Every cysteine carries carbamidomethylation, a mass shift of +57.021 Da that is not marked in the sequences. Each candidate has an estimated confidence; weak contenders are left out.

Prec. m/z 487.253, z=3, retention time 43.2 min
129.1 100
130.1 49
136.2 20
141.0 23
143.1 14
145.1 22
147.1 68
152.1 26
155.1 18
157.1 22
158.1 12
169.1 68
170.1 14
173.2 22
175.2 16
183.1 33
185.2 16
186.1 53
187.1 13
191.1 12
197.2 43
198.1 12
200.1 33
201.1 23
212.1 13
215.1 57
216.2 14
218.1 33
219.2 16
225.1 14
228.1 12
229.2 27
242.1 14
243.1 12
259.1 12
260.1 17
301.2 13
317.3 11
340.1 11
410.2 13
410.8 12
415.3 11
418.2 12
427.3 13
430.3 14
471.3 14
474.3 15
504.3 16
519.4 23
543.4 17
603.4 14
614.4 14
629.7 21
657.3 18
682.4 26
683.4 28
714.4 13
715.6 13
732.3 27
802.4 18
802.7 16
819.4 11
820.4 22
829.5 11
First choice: GQQVEVHYTGTLK
Conf.: 99%
Modified residues: none | Explained intensity: 30% | Cleavages seen: 6 of 12 | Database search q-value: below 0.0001 | Protein: peptidylprolyl isomerase (AB1Y20_014049, A0AB34IF08) | Measured neutral mass: 1458.737 Da | Residues the ladder does not order: G1-Q2, Q3-V6, G10-L12
Annotation: 147.1 y1 | 418.2 y4 | 519.4 y5 | 682.4 y6 | 819.4 y7 | 410.2 y7^2 | 186.1 b2 | 471.3 b8^2 | 657.3 b12^2 | 129.1 y1-18 | 169.1 b2-17 | 136.2 imm. Y

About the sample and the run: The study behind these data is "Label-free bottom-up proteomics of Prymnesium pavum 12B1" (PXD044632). The sample was prepared from Prymnesium parvum. The sample: strain: 12B1; material: lyophilized cell pellet; extract: tryptic peptides (urea/SDS lysate). Protease for the digest: trypsin. Mass spectrometer: Orbitrap Fusion. Fragmentation method: HCD. Low-resolution MS/MS; allow 0.5 m/z on fragment masses.